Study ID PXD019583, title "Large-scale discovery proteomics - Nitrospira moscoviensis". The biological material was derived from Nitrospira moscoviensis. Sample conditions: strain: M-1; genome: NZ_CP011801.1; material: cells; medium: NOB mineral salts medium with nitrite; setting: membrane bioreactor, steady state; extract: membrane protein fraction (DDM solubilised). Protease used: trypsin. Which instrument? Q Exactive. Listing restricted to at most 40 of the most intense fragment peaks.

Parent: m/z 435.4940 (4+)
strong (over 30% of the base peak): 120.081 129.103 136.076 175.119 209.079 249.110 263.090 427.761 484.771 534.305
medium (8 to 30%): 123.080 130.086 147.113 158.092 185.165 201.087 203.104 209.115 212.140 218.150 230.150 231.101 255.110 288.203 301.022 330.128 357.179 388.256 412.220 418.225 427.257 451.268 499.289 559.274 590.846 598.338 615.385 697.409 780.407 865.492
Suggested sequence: TKAEELVDRVFYIR - confident
Bond coverage: 10 of 13 | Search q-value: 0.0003
Peak labels: 120.081 imm F, 136.076 imm Y, 158.092 y1-NH3, 175.119 y1, 201.087 internal AE, 212.140 b2-H2O, 230.150 b2, 288.203 y2, 330.128 internal AEE, 412.220 b4-H2O, 427.257 y6(2+), 451.268 y3, 484.771 y7(2+), 534.305 y8(2+), 559.274 b5, 590.846 y9(2+), 598.338 y4, 697.409 y5